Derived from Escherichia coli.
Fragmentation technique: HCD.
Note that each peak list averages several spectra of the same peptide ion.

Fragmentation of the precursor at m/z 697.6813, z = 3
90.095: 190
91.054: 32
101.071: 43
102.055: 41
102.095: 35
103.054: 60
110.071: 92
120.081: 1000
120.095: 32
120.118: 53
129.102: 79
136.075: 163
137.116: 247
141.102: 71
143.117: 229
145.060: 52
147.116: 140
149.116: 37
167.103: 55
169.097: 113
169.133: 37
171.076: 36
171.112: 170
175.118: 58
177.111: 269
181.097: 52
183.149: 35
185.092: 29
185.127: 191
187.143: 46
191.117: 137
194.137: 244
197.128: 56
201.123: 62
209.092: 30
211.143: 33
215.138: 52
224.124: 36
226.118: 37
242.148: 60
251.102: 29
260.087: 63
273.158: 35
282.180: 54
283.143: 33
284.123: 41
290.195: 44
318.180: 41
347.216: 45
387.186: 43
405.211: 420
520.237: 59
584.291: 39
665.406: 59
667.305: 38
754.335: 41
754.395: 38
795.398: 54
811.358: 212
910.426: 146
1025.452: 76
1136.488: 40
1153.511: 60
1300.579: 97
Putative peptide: VAFAGLK[Carbamidomethyl]FQDVGSFDYGR[Carbamidomethyl]
Confidence: tentative
Runners-up: VAFAGLKFQDVGSFD[Carbamidomethyl]YGR[Carbamidomethyl], speculative; VAFAGLKFQD[Carbamidomethyl]VGSFDYGR[Carbamidomethyl], speculative
Localization is not certain.
Explained peaks (best match):
90.095: 190 "n/a"
91.054: 32 "n/a"
101.071: 43 "Imm-Q"
102.055: 41 "n/a"
102.095: 35 "n/a"
103.054: 60 "n/a"
110.071: 92 "n/a"
120.081: 1000 "Imm-F"
120.095: 32 "n/a"
120.118: 53 "n/a"
129.102: 79 "n/a"
136.075: 163 "Imm-Y"
137.116: 247 "n/a"
141.102: 71 "n/a"
143.117: 229 "a2"
145.060: 52 "n/a"
147.116: 140 "n/a"
149.116: 37 "n/a"
167.103: 55 "n/a"
169.097: 113 "n/a"
169.133: 37 "n/a"
171.076: 36 "n/a"
171.112: 170 "b2"
175.118: 58 "n/a"
177.111: 269 "n/a"
181.097: 52 "n/a"
183.149: 35 "n/a"
185.092: 29 "n/a"
185.127: 191 "n/a"
187.143: 46 "n/a"
191.117: 137 "n/a"
194.137: 244 "n/a"
197.128: 56 "n/a"
201.123: 62 "n/a"
209.092: 30 "n/a"
211.143: 33 "n/a"
215.138: 52 "n/a"
224.124: 36 "n/a"
226.118: 37 "n/a"
242.148: 60 "int AGL"
251.102: 29 "n/a"
260.087: 63 "n/a"
273.158: 35 "n/a"
282.180: 54 "n/a"
283.143: 33 "n/a"
284.123: 41 "y4²⁺"
290.195: 44 "a3"
318.180: 41 "b3"
347.216: 45 "n/a"
387.186: 43 "n/a"
405.211: 420 "n/a"
520.237: 59 "n/a"
584.291: 39 "n/a"
665.406: 59 "n/a"
667.305: 38 "n/a"
754.335: 41 "n/a"
754.395: 38 "b14-NH3²⁺"
795.398: 54 "n/a"
811.358: 212 "n/a"
910.426: 146 "n/a"
1025.452: 76 "n/a"
1136.488: 40 "n/a"
1153.511: 60 "n/a"
1300.579: 97 "n/a"